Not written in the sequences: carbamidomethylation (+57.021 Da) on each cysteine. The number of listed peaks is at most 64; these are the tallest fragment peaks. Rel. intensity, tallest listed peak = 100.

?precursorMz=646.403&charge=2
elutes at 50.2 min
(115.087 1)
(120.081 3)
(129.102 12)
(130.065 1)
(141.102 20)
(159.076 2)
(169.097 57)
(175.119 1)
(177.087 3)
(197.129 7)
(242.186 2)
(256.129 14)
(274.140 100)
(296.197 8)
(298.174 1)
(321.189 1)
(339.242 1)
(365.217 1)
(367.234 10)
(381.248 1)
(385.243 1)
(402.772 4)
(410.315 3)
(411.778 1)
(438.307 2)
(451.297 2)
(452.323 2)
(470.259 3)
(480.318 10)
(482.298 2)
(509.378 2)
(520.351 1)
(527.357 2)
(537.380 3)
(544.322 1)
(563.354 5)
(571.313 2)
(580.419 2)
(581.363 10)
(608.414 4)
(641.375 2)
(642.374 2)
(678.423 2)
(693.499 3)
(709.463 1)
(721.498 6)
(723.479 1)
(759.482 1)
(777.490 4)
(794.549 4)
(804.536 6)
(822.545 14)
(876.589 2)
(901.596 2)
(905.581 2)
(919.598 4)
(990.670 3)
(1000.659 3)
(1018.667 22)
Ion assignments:
177.087 → y2 +AS
274.140 → y3 +P
470.259 → y5 +PV
571.313 → y6 +T
242.186 → b2 +KI
339.242 → b3 +P
438.307 → b4 +V
537.380 → b5 +V
608.414 → b6 +A
721.498 → b7 +L
822.545 → b8 +T
411.778 → b8++
919.598 → b9 +P
1018.667 → b10 +V
159.076 → y2-H2O
256.129 → y3-H2O
520.351 → b5-NH3
296.197 → b6-NH3++
804.536 → b8-H2O
402.772 → b8-H2O++
901.596 → b9-H2O
451.297 → b9-H2O++
1000.659 → b10-H2O
410.315 → a4
509.378 → a5
580.419 → a6
693.499 → a7
794.549 → a8
990.670 → a10
141.102 → internal PA-CO
169.097 → internal PA
197.129 → internal PV
298.174 → internal TPV
365.217 → internal PVPA
367.234 → internal PVVA
385.243 → internal VALT
480.318 → internal PVVAL
581.363 → internal PVVALT
Suggested sequence: KIPVVALTPVPAS
Est. probability: 0.99
PTMs: none
Bonds covered: 10 of 12
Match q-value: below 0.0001
Protein's organism: Frankia alni
Order not fixed by the main ion series: K1-I2, A12-S13

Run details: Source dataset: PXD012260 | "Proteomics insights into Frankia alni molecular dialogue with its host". Sample organism: Frankia alni ACN14a. Sample details: strain: ACN14a. Protease for the digest: trypsin. Run on Q Exactive.